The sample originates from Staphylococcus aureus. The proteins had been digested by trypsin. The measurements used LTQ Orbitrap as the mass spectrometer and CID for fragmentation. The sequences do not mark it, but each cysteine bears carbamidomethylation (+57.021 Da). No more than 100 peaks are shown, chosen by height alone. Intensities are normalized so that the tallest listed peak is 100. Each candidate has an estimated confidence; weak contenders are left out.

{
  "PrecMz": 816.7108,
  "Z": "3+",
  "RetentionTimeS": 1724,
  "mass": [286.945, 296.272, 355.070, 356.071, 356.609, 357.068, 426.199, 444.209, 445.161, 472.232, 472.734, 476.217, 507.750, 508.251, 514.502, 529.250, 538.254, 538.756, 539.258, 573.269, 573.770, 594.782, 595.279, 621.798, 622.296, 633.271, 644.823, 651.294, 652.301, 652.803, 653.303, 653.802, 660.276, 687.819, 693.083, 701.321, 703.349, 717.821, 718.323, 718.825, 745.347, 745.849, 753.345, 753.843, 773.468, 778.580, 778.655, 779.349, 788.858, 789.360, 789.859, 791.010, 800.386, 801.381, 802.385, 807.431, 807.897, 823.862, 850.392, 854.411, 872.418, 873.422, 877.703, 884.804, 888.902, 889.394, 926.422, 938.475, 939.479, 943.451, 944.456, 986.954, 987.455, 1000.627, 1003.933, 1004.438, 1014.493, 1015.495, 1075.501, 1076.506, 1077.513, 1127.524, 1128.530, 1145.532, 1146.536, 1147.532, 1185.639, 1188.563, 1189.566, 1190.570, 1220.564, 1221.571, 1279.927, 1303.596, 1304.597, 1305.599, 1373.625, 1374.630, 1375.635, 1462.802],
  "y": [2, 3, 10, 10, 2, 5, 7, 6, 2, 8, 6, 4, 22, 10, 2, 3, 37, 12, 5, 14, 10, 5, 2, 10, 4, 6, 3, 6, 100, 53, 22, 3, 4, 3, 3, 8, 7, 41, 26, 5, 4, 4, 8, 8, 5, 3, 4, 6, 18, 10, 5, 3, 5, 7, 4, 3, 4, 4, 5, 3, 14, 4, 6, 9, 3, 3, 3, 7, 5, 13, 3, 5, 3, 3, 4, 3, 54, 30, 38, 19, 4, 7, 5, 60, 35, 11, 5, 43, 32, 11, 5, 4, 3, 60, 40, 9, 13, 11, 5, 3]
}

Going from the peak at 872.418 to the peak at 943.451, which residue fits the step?
Peak-to-peak difference 71.033; matches alanine (A), residue mass 71.037.

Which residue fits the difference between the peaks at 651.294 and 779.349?
The residue mass of glutamine (Q) is 128.059, which matches the gap of 128.055.

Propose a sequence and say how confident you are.
ISQM[Oxidation]PVEAAAMPMPQAQSTDSNK, 0.99

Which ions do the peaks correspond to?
[(651.294, "y6"), (779.349, "y7"), (850.392, "y8"), (1075.501, "y10"), (538.254, "y10^2+"), (1303.596, "y12"), (652.301, "y12^2+"), (717.821, "y13^2+"), (753.345, "y14^2+"), (788.858, "y15^2+"), (888.902, "y17^2+"), (986.954, "y19^2+"), (476.217, "b4"), (573.269, "b5"), (801.381, "b7"), (872.418, "b8"), (943.451, "b9"), (1014.493, "b10"), (1145.532, "b11"), (1373.625, "b13"), (529.250, "y10-H2O^2+"), (854.411, "b8-H2O"), (926.422, "b9-NH3"), (1127.524, "b11-H2O"), (653.303, "internal-PMPQAQ"), (538.756, "y10^2+ isotope"), (539.258, "y10^2+ 2nd isotope"), (652.803, "y12^2+ isotope"), (718.323, "y13^2+ isotope"), (718.825, "y13^2+ 2nd isotope"), (753.843, "y14^2+ isotope"), (789.360, "y15^2+ isotope"), (789.859, "y15^2+ 2nd isotope"), (802.385, "b7 isotope"), (873.422, "b8 isotope"), (944.456, "b9 isotope"), (987.455, "y19^2+ isotope"), (1015.495, "b10 isotope"), (1076.506, "y10 isotope"), (1077.513, "y10 2nd isotope"), (1128.530, "b11-H2O isotope"), (1146.536, "b11 isotope"), (1147.532, "b11 2nd isotope"), (1304.597, "y12 isotope"), (1305.599, "y12 2nd isotope"), (1374.630, "b13 isotope"), (1375.635, "b13 2nd isotope")]

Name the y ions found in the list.
y6, y7, y8, y10, y12, y13, y14, y15, y17 and y19.

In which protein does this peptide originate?
Biotin carboxyl carrier protein of acetyl-CoA carboxylase (accB, A0A0H3JRK8), residues 45 to 67.